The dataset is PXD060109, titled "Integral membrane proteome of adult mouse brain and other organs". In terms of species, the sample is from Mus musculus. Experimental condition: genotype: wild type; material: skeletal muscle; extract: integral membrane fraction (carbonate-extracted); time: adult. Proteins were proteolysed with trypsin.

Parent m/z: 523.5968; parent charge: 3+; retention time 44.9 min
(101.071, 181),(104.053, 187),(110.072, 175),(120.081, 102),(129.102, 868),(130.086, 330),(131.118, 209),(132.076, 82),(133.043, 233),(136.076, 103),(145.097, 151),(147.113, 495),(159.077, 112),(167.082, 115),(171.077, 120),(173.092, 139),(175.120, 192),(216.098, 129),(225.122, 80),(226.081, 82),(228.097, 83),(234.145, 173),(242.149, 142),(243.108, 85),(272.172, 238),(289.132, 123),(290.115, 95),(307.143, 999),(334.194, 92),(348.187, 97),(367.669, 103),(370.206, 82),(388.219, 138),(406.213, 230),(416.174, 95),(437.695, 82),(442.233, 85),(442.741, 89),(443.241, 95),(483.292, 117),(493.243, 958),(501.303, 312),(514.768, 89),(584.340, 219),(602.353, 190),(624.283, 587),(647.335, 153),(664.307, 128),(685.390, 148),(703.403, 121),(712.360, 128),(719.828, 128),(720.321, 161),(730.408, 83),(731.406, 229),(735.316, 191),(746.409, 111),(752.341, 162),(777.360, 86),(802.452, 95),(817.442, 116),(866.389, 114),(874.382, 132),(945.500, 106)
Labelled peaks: Q immonium = 101.071; M immonium = 104.053; y1-H2O = 129.102; y1-NH3 = 130.086; C(cam) immonium = 133.043; y1 = 147.113; TG internal = 159.077; TN internal = 216.098; b5-H2O^2 = 242.149; NQ internal = 243.108; y2-H2O = 289.132; y2-NH3 = 290.115; y2 = 307.143; y6-H2O^2 = 367.669; b4-H2O = 370.206; b4 = 388.219; y3 = 406.213; b5-H2O = 483.292; y4 = 493.243; b5 = 501.303; b6-H2O = 584.340; b6 = 602.353; y5 = 624.283; b7-H2O = 685.390; b7 = 703.403; y6-NH3 = 735.316; y6 = 752.341; b8 = 817.442; y7 = 866.389; b9 = 945.500
First choice: KTGTLTTNQMSVC(cam)K
Estimated probability: 99%
PTMs: carbamidomethylation on C13
Molecular formula: C63H113N19O23S2
Protein: Sarcoplasmic/endoplasmic reticulum calcium ATPase 1 (Atp2a1, Q8R429)
Residues the ladder does not order: K1-T4